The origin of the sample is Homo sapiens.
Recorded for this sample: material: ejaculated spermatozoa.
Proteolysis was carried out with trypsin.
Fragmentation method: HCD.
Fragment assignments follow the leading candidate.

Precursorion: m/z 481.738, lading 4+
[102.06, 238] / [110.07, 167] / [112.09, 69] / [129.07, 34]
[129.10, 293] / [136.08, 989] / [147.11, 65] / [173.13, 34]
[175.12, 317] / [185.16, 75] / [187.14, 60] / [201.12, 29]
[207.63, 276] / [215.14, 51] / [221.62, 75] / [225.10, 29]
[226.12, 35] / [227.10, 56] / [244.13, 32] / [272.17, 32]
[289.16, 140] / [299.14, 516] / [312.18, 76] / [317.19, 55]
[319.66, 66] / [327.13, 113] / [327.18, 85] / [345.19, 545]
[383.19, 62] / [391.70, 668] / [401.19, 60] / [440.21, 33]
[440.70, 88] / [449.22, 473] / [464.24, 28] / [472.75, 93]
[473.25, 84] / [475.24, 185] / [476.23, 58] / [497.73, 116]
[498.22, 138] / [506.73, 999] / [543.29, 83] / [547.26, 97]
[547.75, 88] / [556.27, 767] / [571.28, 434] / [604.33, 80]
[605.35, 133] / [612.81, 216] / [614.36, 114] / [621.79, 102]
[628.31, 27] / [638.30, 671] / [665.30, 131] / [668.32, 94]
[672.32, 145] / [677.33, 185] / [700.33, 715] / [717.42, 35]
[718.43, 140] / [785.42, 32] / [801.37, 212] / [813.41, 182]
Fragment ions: 175.12 = y1 +R; 289.16 = y2 +N; 391.70 = y6²⁺; 449.22 = y7²⁺ +D; 506.73 = y8²⁺ +N[Deamidated]; 556.27 = y9²⁺ +V; 612.81 = y10²⁺ +L; 677.33 = y11²⁺ +E; 345.19 = b3 +RTS; 221.62 = b4²⁺ +P; 571.28 = b5 +E; 700.33 = b6 +E; 813.41 = b7 +L; 628.31 = y5-NH3; 383.19 = y6-NH3²⁺; 440.21 = y7-H2O²⁺; 440.70 = y7-NH3²⁺; 497.73 = y8-H2O²⁺; 498.22 = y8-NH3²⁺; 547.26 = y9-H2O²⁺; 547.75 = y9-NH3²⁺; 668.32 = y11-H2O²⁺; 327.18 = b3-H2O; 317.19 = a3; 543.29 = a5; 785.42 = a7; 227.10 = int(PE); 102.06 = imm E; 110.07 = imm H; 112.09 = imm R-NH3
ID: RTSPEELVN[Deamidated]DHARENR
Reliability: 0.99
Calculated monoisotopic mass: 1922.9195 Da
Intensity explained: 59%
Taxon: Homo sapiens
Neutral mass: 1922.923 Da
Residues the ladder does not order: R1-S3, H11-E14